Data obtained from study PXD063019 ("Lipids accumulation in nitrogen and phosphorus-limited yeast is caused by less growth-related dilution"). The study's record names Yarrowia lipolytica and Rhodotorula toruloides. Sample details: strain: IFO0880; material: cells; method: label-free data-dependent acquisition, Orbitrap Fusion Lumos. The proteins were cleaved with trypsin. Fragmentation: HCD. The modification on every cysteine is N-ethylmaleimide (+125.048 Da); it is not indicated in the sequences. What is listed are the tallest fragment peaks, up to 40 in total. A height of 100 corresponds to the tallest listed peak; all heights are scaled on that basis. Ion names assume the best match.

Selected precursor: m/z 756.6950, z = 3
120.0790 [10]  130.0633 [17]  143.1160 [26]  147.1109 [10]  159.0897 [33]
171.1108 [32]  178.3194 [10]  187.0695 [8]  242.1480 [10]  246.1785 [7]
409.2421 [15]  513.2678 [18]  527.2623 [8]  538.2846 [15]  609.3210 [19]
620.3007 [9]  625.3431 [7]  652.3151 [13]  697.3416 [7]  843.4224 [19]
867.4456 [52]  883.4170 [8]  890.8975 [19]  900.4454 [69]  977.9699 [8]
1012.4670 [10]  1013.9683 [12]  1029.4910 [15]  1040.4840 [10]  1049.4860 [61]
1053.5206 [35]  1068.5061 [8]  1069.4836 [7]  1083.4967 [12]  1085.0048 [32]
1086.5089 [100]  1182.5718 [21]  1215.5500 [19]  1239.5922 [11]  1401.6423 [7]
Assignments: y1 +K 147.1109; y2 +V 246.1785; y3 +Y 409.2421; y4 +E 538.2846; y5 +A 609.3210; y7 +SF 843.4224; y8 +G 900.4454; y9 +E 1029.4910; y10 +G 1086.5089; y11 +E 1215.5500; y12 +W 1401.6423; y16^2 890.8975; y18^2 +FV 1013.9683; y19^2 +A 1049.4860; y20^2 +A 1085.0048; b2 +VA 171.1108; b3 +A 242.1480; b6 +FVH 625.3431; b9 +GGQ 867.4456; b10 +W 1053.5206; b10^2 527.2623; b11 +E 1182.5718; b12 +G 1239.5922; b12^2 620.3007; y8-17 883.4170; y9-17 1012.4670; y10-18 1068.5061; y10-17 1069.4836; y19-18^2 1040.4840; a2 143.1160; internal EG 187.0695; immonium F 120.0790; immonium W 159.0897
Possible peptides: {"VAAFVHGGQWEGEGSFAEYVK": "confident, 99%"}
Formula: C105H146N26O31
Share of listed intensity explained: 89%
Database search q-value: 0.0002